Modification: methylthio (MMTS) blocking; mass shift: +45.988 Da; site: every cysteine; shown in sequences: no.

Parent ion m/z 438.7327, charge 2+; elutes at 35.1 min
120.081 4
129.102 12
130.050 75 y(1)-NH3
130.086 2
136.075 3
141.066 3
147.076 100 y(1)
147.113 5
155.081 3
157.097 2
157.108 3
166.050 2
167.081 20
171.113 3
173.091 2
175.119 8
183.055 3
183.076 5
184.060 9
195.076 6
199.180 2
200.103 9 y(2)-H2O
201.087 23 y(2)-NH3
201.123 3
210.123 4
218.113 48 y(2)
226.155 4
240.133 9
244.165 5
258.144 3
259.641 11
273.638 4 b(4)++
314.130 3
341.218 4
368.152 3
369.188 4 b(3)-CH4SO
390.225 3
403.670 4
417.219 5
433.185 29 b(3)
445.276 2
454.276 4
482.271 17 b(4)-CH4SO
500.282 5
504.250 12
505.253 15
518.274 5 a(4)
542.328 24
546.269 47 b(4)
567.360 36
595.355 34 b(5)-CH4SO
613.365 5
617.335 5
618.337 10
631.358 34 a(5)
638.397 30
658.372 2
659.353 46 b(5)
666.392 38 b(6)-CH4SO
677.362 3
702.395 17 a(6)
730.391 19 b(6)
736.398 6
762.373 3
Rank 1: RM(ox)ELIAQ [strong]
Molecular formula: C36H65N11O12S
Error: -3.0 ppm
Intensity explained: 63%
Backbone bonds with an ion: 4 of 6
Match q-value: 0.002
Species: Marchantia polymorpha
Observed mass: 875.451 Da
Termini: one end was not made by the enzyme
Residues whose order the peaks leave open: R1-E3

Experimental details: The sample under study is from Marchantia polymorpha. The proteins were cleaved with trypsin. For these measurements the instrument was Orbitrap Exploris 480 and fragmentation was done by HCD.